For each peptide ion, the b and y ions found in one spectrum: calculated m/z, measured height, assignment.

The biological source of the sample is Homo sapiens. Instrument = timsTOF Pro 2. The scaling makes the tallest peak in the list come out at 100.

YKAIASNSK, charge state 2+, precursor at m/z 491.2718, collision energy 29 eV
* 234.145;11 = y2
* 292.166;12 = b2
* 348.188;11 = y3
* 363.203;10 = b3
* 435.220;17 = y4
* 476.287;16 = b4
* 506.257;31 = y5
* 547.324;2 = b5
* 619.341;34 = y6
* 634.356;16 = b6
* 690.378;100 = y7
* 748.399;2 = b7
* 818.473;3 = y8
* 835.431;2 = b8

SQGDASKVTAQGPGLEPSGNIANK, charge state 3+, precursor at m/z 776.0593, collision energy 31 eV
* 216.098;36 = b2
* 273.119;36 = b3
* 332.193;30 = y3
* 388.146;20 = b4
* 400.717;44 = y8++
* 445.277;24 = y4
* 521.780;39 = y10++
* 537.265;27 = b11++
* 546.215;24 = b6
* 559.320;23 = y5
* 565.775;83 = b12++
* 598.817;100 = y12++
* 614.302;32 = b13++
* 616.341;40 = y6
* 627.328;46 = y13++
* 642.813;35 = b14++
* 674.310;24 = b7
* 691.357;26 = y14++
* 699.355;55 = b15++
* 703.373;11 = y7
* 726.876;35 = y15++
* 763.876;67 = b16++
* 773.379;26 = b8
* 777.400;32 = y16++
* 800.426;89 = y8
* 812.402;19 = b17++
* 874.427;22 = b9
* 884.429;33 = b19++
* 890.981;12 = y18++
* 929.469;67 = y9
* 934.497;26 = y19++
* 941.451;12 = b20++
* 945.464;44 = b10
* 970.016;32 = y20++
* 997.993;20 = b21++
* 1027.529;24 = y21++
* 1033.511;26 = b22++
* 1042.553;15 = y10
* 1056.040;31 = y22++
* 1073.522;26 = b11
* 1099.574;20 = y11
* 1130.544;23 = b12
* 1196.627;27 = y12
* 1253.648;15 = y13
* 1397.702;11 = b15

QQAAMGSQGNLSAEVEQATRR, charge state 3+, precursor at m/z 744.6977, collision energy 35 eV
* 257.124;13 = b2
* 328.162;11 = b3
* 399.199;13 = b4
* 530.239;7 = b5
* 573.797;7 = y10++
* 587.261;3 = b6
* 630.339;16 = y11++
* 631.363;5 = y5
* 687.360;10 = y12++
* 715.871;9 = y13++
* 760.406;3 = y6
* 779.900;21 = y14++
* 823.416;24 = y15++
* 851.927;100 = y16++
* 859.373;8 = b9
* 917.447;15 = y17++
* 952.966;14 = y18++
* 988.484;16 = y19++
* 988.517;4 = y8
* 1146.586;6 = y10

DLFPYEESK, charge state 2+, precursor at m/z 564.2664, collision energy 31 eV
* 229.118;8 = b2
* 234.145;2 = y2
* 363.187;3 = y3
* 376.187;4 = b3
* 473.239;2 = b4
* 492.230;11 = y4
* 655.293;10 = y5
* 752.346;100 = y6
* 899.415;19 = y7

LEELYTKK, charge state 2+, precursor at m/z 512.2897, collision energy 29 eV
* 243.134;23 = b2
* 275.208;22 = y2
* 372.177;9 = b3
* 376.255;20 = y3
* 539.319;22 = y4
* 648.324;7 = b5
* 652.403;31 = y5
* 749.372;8 = b6
* 781.445;100 = y6
* 877.467;12 = b7
* 910.488;33 = y7

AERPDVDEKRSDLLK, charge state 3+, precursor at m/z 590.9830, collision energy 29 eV
* 357.188;22 = b3
* 373.281;30 = y3
* 430.272;41 = y7++
* 494.793;37 = y8++
* 569.268;100 = b5
* 575.340;37 = y5
* 601.841;19 = y10++
* 659.354;11 = y11++
* 699.834;59 = b12++
* 707.880;30 = y12++
* 756.376;25 = b13++
* 783.363;24 = b7
* 812.918;61 = b14++
* 859.536;12 = y7
* 912.406;23 = b8
* 988.579;6 = y8

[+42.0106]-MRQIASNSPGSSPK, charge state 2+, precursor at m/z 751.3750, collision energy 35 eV
* 244.166;100 = y2
* 458.218;38 = b3
* 571.302;37 = b4
* 642.339;35 = b5
* 659.336;49 = y7
* 729.371;76 = b6
* 773.379;62 = y8
* 860.411;39 = y9
* 930.446;45 = b8
* 931.448;43 = y10
* 1027.499;24 = b9
* 1044.532;34 = y11
* 1084.520;24 = b10
* 1258.584;33 = b12
* 1355.637;9 = b13

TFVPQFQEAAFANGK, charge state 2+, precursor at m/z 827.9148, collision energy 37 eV
* 318.177;75 = y3
* 348.192;85 = b3
* 389.214;78 = y4
* 445.245;36 = b4
* 536.283;26 = y5
* 573.303;77 = b5
* 607.320;64 = y6
* 678.357;52 = y7
* 720.372;14 = b6
* 807.400;67 = y8
* 848.430;25 = b7
* 977.473;100 = b8
* 1082.526;56 = y10
* 1210.585;16 = y11
* 1266.615;57 = b11
* 1307.638;67 = y12
* 1337.652;17 = b12

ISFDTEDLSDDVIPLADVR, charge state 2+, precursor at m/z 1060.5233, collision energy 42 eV
* 348.192;24 = b3
* 389.214;29 = y3
* 460.251;37 = y4
* 463.219;40 = b4
* 573.336;33 = y5
* 670.388;100 = y6
* 693.309;5 = b6
* 783.472;37 = y7
* 808.336;20 = b7
* 882.541;32 = y8
* 921.420;15 = b8
* 997.568;23 = y9
* 1008.452;26 = b9
* 1112.595;20 = y10
* 1123.479;43 = b10
* 1199.627;40 = y11
* 1312.711;14 = y12
* 1337.574;5 = b12
* 1450.658;12 = b13

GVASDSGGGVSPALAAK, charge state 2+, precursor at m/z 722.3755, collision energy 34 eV
* 218.150;37 = y2
* 228.134;50 = b3
* 289.187;58 = y3
* 315.166;42 = b4
* 402.271;15 = y4
* 430.193;55 = b5
* 473.308;20 = y5
* 517.225;49 = b6
* 570.361;37 = y6
* 574.247;8 = b7
* 631.268;41 = b8
* 657.393;98 = y7
* 688.290;42 = b9
* 756.461;70 = y8
* 787.358;65 = b10
* 813.483;37 = y9
* 870.504;57 = y10
* 874.390;40 = b11
* 927.526;99 = y11
* 1014.558;100 = y12
* 1042.480;32 = b13
* 1129.585;33 = y13
* 1155.564;24 = b14
* 1216.617;55 = y14
* 1226.601;43 = b15
* 1287.654;39 = y15
* 1297.638;36 = b16

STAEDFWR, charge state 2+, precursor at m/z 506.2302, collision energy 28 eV
* 260.124;9 = b3
* 361.198;17 = y2
* 389.167;7 = b4
* 504.194;10 = b5
* 508.267;21 = y3
* 623.294;36 = y4
* 651.262;3 = b6
* 752.336;44 = y5
* 823.373;100 = y6
* 924.421;10 = y7

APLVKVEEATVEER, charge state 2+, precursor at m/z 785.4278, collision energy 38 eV
* 282.181;28 = b3
* 381.250;53 = b4
* 433.204;50 = y3
* 509.345;51 = b5
* 532.273;100 = y4
* 608.413;31 = b6
* 704.357;41 = y6
* 737.456;40 = b7
* 833.400;64 = y7
* 962.443;10 = y8
* 1038.583;13 = b10
* 1061.511;25 = y9

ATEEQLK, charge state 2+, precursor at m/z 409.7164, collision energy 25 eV
* 260.197;8 = y2
* 388.255;6 = y3
* 431.177;2 = b4
* 517.298;31 = y4
* 559.236;3 = b5
* 646.341;100 = y5
* 672.320;2 = b6
* 747.388;41 = y6